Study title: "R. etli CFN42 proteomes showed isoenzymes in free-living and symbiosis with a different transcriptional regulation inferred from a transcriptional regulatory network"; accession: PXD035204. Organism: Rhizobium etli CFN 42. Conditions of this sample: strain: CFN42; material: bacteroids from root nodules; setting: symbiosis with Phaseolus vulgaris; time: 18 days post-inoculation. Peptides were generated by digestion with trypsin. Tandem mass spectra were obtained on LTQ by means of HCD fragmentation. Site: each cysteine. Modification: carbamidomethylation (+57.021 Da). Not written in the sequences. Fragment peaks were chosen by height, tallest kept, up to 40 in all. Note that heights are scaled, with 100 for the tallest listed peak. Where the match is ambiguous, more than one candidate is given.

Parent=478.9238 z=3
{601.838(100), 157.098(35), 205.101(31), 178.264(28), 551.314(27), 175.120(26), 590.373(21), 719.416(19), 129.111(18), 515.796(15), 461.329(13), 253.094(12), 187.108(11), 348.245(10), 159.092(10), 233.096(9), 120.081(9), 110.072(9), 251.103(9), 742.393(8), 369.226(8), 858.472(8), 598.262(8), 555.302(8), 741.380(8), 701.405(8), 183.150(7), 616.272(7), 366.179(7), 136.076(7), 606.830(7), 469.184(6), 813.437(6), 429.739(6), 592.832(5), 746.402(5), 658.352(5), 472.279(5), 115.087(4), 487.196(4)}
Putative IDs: {"TMTASLASFRPPR": 0.99}
Mods: none
Molecular formula: C62H103N19O18S
Precursor error: +3.2 ppm
Matched intensity: 45%
Protein: Probable transcriptional regulator protein, LacI family (RHE_CH03668, Q2K413)
Protein positions: 130-142
Protein's organism: Rhizobium etli
Stretches of unproven order: T1-M2, L6-R10
Peak labels: 175.120 (y1), 369.226 (y3), 472.279 (y8 2+), 515.796 (y9 2+), 551.314 (y10 2+), 601.838 (y11 2+), 233.096 (b2), 813.437 (y7-NH3), 592.832 (y11-H2O 2+), 658.352 (y12-H2O 2+), 205.101 (a2), 120.081 (immonium F)